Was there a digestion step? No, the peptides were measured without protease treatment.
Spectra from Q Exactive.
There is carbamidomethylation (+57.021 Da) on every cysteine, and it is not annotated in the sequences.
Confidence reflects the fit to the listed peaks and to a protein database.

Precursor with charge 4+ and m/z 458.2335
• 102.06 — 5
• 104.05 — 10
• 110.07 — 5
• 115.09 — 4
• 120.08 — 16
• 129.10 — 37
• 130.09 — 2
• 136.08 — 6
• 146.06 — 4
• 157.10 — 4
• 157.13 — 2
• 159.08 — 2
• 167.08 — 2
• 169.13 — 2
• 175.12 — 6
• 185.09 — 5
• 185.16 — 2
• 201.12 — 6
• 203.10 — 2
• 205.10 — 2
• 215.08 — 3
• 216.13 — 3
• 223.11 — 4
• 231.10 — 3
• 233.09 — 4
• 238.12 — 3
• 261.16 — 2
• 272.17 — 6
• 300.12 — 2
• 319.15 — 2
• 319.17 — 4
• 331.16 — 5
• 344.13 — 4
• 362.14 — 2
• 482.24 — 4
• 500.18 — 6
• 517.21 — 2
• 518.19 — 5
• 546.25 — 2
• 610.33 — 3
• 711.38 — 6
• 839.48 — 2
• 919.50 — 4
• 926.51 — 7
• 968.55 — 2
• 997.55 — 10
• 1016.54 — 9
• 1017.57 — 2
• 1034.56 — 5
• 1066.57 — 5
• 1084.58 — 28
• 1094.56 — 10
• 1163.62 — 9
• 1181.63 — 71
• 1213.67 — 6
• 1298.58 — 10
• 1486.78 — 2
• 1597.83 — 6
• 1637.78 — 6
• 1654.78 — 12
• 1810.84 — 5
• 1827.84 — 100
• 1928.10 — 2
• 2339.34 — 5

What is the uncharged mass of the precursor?
In daltons, 1828.905, from (m/z − 1.00728) × 4.

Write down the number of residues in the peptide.
It contains 17 residues.

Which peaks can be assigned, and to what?
| m/z | ion |
|---|---|
| 482.24 | y4 |
| 610.33 | y5 |
| 711.38 | y6 |
| 839.48 | y7 |
| 926.51 | y8 |
| 997.55 | y9 |
| 1084.58 | y10 |
| 1181.63 | y11 |
| 1597.83 | y15 |
| 233.09 | b2 |
| 362.14 | b3 |
| 1066.57 | y10-H2O |
| 1163.62 | y11-H2O |
| 215.08 | b2-H2O |
| 344.13 | b3-H2O |
| 518.19 | b5-H2O |
| 205.10 | a2 |
| 102.06 | imm. E |
| 104.05 | imm. M |
| 120.08 | imm. F |

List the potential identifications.
1. MTESSLPSASKTKKGMF: 98%